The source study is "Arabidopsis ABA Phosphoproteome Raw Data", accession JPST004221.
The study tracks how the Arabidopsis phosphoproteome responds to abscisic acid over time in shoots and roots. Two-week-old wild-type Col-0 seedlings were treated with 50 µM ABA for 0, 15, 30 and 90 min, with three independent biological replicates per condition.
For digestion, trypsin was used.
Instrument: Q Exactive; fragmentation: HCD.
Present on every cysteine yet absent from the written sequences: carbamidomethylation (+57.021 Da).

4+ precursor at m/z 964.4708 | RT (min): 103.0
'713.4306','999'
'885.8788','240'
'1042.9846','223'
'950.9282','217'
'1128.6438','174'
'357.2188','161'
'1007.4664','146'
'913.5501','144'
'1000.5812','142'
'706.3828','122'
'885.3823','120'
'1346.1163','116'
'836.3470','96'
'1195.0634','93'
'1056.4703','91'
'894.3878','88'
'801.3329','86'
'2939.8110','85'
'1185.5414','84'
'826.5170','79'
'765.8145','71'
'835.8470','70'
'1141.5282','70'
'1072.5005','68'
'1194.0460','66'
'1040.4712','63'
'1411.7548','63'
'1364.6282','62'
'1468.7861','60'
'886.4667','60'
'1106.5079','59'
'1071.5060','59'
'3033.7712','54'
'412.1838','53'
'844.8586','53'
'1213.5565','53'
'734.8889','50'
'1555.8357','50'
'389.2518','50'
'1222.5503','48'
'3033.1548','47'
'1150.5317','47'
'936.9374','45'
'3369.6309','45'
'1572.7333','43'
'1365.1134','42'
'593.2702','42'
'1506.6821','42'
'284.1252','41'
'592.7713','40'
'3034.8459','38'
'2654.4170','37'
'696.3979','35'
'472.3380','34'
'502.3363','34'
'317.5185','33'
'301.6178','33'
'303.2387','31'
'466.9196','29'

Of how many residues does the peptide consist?
A total of 36 residues.

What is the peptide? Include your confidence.
- IHFHDCFVQGCEASVLLAGSASGPGEQSSIPNLTLR [near certain, 99%]

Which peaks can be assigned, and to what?
284.1252 is internal-PGE, 357.2188 is y6^2, 389.2518 is y3, 412.1838 is internal-PGEQ, 502.3363 is y4, 592.7713 is b9^2, 593.2702 is b9^2 M+1, 696.3979 is y6-NH3, 706.3828 is y13^2, 713.4306 is y6, 734.8889 is y14^2, 765.8145 is b12^2, 801.3329 is b13^2, 826.5170 is y7, 835.8470 is b14-H2O^2, 836.3470 is b14-NH3^2, 844.8586 is b14^2, 885.3823 is b15-H2O^2, 885.8788 is b15-NH3^2, 894.3878 is b15^2, 913.5501 is y8, 950.9282 is b16^2, 1000.5812 is y9, 1007.4664 is b17^2, 1042.9846 is b18^2, 1056.4703 is b8, 1071.5060 is b19^2, 1106.5079 is b20-NH3^2, 1128.6438 is y10, 1141.5282 is b21-H2O^2, 1150.5317 is b21^2, 1185.5414 is b22-NH3^2, 1194.0460 is b22^2, 1213.5565 is b23-H2O^2, 1222.5503 is b23^2, 1411.7548 is y13, 1468.7861 is y14, 1506.6821 is b29-NH3^2, 1555.8357 is y15

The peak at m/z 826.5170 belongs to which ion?
m/z 826.5170, ion y7, the last 7 residues (IPNLTLR), charge 1+.

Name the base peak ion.
Identity of m/z 713.4306: y6 - the last 6 residues (PNLTLR), charge 1+.

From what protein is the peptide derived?
Peroxidase 12 (PER12, Q96520), residues 81 to 116; it is shared, with other genes numbering 2.

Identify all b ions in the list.
b8, b9, b12, b13, b14, b15, b16, b17, b18, b19, b21, b22 and b23.